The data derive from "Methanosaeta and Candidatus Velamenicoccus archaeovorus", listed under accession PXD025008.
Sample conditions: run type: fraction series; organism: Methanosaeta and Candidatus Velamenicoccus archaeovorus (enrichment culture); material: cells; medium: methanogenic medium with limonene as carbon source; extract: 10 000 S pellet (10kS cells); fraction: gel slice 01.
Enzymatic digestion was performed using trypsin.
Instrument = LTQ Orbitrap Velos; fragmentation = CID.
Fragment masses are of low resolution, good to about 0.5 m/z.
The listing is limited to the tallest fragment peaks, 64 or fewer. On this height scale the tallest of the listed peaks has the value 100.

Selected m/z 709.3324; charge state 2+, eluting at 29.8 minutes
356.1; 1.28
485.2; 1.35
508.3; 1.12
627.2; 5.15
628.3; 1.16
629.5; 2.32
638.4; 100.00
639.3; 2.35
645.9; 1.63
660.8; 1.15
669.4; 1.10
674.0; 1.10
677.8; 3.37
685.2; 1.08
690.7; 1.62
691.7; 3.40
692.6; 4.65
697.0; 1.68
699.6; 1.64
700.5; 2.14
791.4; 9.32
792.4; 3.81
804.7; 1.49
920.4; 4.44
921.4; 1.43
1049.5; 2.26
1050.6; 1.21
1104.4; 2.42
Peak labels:
- y11 2+, 638.4
- y7, 791.4
- b6, 627.2
- y8, 920.4
- y7 isotope, 792.4
- y11-H2O 2+, 629.5
- y9, 1049.5
- precursor-H2O 2+, 700.5
- y8 isotope, 921.4
- y9 isotope, 1050.6
- b6 isotope, 628.3
- y4, 508.3
Proposed peptides:
1. AAPEEEPADAYVR - very high
Calculated mass: 1416.6521 Da
Order not fixed by the main ion series: P3-E4, P7-D9, A10-R13